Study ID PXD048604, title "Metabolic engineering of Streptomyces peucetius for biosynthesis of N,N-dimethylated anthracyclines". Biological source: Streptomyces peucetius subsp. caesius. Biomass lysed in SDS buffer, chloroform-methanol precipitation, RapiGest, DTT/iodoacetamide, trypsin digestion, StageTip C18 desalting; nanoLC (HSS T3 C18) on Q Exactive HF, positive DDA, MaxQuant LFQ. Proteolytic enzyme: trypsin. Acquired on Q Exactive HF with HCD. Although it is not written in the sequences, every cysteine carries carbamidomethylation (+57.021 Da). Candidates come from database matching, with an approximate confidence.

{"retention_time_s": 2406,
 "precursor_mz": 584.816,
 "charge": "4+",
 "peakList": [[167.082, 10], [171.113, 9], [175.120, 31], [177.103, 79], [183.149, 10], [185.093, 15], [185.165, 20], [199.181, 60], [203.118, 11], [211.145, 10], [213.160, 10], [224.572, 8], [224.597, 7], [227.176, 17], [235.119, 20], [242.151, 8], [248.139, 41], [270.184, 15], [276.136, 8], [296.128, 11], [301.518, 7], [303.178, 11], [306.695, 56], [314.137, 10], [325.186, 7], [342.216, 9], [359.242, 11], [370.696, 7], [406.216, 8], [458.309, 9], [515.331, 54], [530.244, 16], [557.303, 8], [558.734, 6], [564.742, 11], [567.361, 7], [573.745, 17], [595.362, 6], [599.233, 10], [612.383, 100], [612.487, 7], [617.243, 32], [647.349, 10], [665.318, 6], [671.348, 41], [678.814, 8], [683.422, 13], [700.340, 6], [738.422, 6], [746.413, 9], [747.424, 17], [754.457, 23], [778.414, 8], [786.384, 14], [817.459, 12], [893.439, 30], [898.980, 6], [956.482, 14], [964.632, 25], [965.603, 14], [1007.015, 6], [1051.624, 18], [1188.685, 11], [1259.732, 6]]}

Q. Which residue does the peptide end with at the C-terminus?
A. It is arginine (R).

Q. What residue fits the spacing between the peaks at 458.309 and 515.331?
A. Observed 57.022, residue mass 57.021, matched to glycine (G).

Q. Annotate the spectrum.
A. 175.120 y_1, 359.242 y_3, 458.309 y_4, 515.331 y_5, 612.383 y_6, 306.695 y_6^2, 683.422 y_7, 342.216 y_7^2, 754.457 y_8, 1051.624 y_11, 1188.685 y_12, 1259.732 y_13, 747.424 y_15^2, 898.980 y_18^2, 1007.015 y_20^2, 227.176 b_2, 595.362 y_6-NH3, 738.422 y_15-H2O^2, 199.181 a_2, 167.082 int. PS-H2O, 171.113 int. VA, 183.149 int. LP-CO, 185.093 int. PS, 211.145 int. LP, 235.119 int. PH, 296.128 int. PSE-H2O, 314.137 int. PSE, 325.186 int. APGV, 617.243 int. PSETSD

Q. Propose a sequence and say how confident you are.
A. ILPSETSDPHAHSPLAAPGVALR
Certainty: very strong
Competing matches: none close

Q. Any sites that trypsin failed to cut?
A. Zero missed sites.

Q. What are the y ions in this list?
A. y1, y3, y4, y5, y6, y7, y8, y11, y12, y13, y15, y18 and y20.

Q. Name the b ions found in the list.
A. b2.